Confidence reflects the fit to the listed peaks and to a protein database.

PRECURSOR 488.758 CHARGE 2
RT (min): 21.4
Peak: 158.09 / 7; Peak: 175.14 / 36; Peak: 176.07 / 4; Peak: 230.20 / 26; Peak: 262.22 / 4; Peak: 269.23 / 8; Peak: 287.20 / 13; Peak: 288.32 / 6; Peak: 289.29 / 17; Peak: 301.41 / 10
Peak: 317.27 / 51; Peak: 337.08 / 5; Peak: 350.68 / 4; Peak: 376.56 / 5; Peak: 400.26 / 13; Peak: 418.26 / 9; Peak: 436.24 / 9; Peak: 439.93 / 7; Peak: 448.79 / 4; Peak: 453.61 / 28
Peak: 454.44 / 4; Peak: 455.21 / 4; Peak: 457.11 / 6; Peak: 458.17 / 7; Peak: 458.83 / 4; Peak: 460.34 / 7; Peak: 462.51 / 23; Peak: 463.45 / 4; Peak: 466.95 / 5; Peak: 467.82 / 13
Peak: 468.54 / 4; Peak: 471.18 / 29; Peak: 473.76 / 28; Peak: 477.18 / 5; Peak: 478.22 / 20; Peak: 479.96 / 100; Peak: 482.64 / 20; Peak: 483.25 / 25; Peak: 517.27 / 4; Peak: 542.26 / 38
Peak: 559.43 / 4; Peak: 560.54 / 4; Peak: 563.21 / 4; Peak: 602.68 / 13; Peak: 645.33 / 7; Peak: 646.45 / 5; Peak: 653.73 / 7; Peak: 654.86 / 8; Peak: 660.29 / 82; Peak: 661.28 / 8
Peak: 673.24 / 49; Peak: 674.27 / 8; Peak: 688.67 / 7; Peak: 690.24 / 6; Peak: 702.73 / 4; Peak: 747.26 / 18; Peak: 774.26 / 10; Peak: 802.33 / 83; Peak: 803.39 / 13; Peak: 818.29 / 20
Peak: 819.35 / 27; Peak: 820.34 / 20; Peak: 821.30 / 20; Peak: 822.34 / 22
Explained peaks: 158.09 (y1-NH3), 175.14 (y1), 289.29 (a1), 317.27 (b1), 471.18 (b3), 479.96 (precursor-H2O++), 542.26 (b4), 563.21 (y5), 645.33 (a5), 660.29 (y6), 661.28 (y6 isotope), 673.24 (b5), 674.27 (b5 isotope), 802.33 (b6), 803.39 (b6 isotope)
Proposed sequence: (+229.16)-SPGAMER
How sure: 98%
Close rivals: none close
Elemental formula: C37[13C]4H70N11[15N]O13S | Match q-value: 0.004 | Measured neutral mass: 975.501 Da

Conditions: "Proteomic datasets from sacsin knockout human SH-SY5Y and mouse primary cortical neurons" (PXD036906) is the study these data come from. Taxon: Mus musculus. Protein digestion was performed with trypsin. Fragmentation was carried out by CID. Fragment tolerance: 0.5 m/z.